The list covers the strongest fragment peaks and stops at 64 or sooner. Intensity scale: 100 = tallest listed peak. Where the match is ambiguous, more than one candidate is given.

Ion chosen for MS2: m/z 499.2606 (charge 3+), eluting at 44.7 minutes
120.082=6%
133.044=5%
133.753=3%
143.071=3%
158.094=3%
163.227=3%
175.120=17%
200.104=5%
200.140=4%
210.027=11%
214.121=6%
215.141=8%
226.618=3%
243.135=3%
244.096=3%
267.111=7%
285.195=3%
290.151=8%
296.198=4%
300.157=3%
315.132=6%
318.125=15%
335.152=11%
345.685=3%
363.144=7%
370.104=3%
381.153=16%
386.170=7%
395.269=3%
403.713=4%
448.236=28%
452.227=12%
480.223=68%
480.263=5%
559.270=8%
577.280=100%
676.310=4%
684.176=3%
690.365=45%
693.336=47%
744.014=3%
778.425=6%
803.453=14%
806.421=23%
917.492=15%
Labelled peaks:
| m/z | ion |
|---|---|
| 577.280 | y4 |
| 480.223 | b4 |
| 693.336 | b6 |
| 690.365 | y5 |
| 448.236 | y3 |
| 806.421 | b7 |
| 175.120 | y1 |
| 381.153 | b3 |
| 917.492 | y7 |
| 318.125 | y2-NH3 |
| 803.453 | y6 |
| 452.227 | a4 |
| 335.152 | y2 |
| 215.141 | internal IE-CO |
| 559.270 | y4-H2O |
| 290.151 | b5^2+ |
| 267.111 | b2 |
| 363.144 | b3-H2O |
| 214.121 | internal NV |
| 778.425 | a7 |
| 133.044 | imm C(cam) |
| 676.310 | b6-NH3 |
| 403.713 | b7^2+ |
| 345.685 | y5^2+ |
| 158.094 | y1-NH3 |
| 244.096 | internal EN |
| 243.135 | internal IE |
Match: HENVVNLIEIC[+57.0215]R 99%
Theoretical neutral mass: 1494.7613 Da; Precursor error: -0.9 ppm; Bond coverage: 10 of 11; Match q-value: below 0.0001; Protein: Cyclin-dependent kinase 9 (LOC113505617, A0A7E5WUI6); Location: 102-113; Organism: Trichoplusia ni; Precursor neutral mass: 1494.760 Da

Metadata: Source species: Trichoplusia ni. Digestion: trypsin. Instrument and fragmentation method: Orbitrap Exploris 480, HCD.